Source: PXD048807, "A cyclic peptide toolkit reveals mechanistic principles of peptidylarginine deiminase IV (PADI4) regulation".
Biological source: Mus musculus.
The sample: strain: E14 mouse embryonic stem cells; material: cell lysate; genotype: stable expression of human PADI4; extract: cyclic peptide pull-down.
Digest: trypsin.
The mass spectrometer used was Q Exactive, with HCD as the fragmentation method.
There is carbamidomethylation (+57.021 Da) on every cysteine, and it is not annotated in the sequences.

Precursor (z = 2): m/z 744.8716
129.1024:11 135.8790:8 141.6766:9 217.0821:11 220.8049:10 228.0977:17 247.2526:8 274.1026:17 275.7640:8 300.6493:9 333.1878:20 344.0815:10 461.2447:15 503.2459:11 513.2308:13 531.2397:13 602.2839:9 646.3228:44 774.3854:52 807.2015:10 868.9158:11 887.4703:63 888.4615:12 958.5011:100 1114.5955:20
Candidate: ASSEGVAIQGQQGTR [confident]
Calculated monoisotopic mass: 1487.7328 Da
Mass error: -2.8 ppm
Explained intensity: 79%
Bonds covered: 7 of 14
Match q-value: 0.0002
Protein match: MKIAA0225 protein (Nup205, Q6ZQG1)
Taxon: Mus musculus
Neutral mass: 1487.729 Da
Residues the ladder does not order: A1-E4, G5-V6, G10-Q11, G13-R15
What each peak is:
333.1878: y3
461.2447: y4
646.3228: y6
774.3854: y7
887.4703: y8
958.5011: y9
1114.5955: y11
531.2397: b6
602.2839: b7
228.0977: b3-H2O
513.2308: b6-H2O
503.2459: a6
217.0821: SE internal
274.1026: SEG internal